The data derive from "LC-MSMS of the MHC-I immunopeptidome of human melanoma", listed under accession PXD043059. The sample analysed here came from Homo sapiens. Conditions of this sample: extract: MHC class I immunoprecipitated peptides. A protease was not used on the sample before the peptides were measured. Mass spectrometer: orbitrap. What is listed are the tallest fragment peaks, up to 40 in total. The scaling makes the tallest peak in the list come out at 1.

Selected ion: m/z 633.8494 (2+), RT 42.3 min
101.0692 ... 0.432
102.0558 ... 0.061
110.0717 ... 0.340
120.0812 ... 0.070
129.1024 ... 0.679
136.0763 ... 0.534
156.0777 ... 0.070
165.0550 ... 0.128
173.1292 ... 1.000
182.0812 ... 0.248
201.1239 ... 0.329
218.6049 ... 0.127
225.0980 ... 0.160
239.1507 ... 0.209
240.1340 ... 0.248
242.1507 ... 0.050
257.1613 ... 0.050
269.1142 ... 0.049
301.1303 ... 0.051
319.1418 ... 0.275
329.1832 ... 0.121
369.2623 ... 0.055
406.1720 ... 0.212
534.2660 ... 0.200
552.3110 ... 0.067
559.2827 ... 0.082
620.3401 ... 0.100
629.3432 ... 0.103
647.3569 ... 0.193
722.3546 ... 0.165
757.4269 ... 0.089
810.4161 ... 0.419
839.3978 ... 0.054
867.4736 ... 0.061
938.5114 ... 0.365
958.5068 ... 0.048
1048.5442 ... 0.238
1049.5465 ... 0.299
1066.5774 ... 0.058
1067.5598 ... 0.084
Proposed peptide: SIQKYIKSHY 99%
PTMs: none
Bonds covered: 8 of 9
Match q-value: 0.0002
Protein: Histone H1.0 (H1-0, P07305)
Location: 49-58
Taxon: Homo sapiens
Neutral mass: 1265.684 Da
Order not fixed by the main ion series: S1-I2
Peaks accounted for: 110.0717 imm. H | 136.0763 imm. Y | 173.1292 a2 | 182.0812 y1 | 201.1239 b2 | 225.0980 internal-SH | 242.1507 internal-IQ | 257.1613 internal-QK | 301.1303 y2-H2O | 319.1418 y2 | 329.1832 b3 | 406.1720 y3 | 534.2660 y4 | 620.3401 b5 | 629.3432 y5-H2O | 647.3569 y5 | 810.4161 y6 | 938.5114 y7 | 1049.5465 y8-NH3 | 1066.5774 y8